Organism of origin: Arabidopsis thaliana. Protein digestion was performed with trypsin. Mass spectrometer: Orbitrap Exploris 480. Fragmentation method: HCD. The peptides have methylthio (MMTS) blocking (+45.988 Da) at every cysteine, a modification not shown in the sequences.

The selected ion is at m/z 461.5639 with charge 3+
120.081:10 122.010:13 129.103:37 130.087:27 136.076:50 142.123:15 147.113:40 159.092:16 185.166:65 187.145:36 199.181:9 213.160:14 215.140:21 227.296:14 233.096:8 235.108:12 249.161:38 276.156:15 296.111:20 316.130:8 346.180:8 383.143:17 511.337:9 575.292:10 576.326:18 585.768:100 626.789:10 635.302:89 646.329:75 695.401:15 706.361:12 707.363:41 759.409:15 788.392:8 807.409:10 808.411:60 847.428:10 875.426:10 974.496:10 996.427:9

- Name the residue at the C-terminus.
  Lysine [K].

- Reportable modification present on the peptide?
  None.

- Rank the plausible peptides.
  IVLRLQCQSCK, probability 0.99

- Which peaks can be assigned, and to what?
  129.103,y1-H2O
130.087,y1-NH3
147.113,y1
185.166,a2
213.160,b2
296.111,y2
383.143,y3
511.337,LRLQ internal
585.768,y9(2+)
626.789,y10-NH3(2+)
635.302,y10(2+)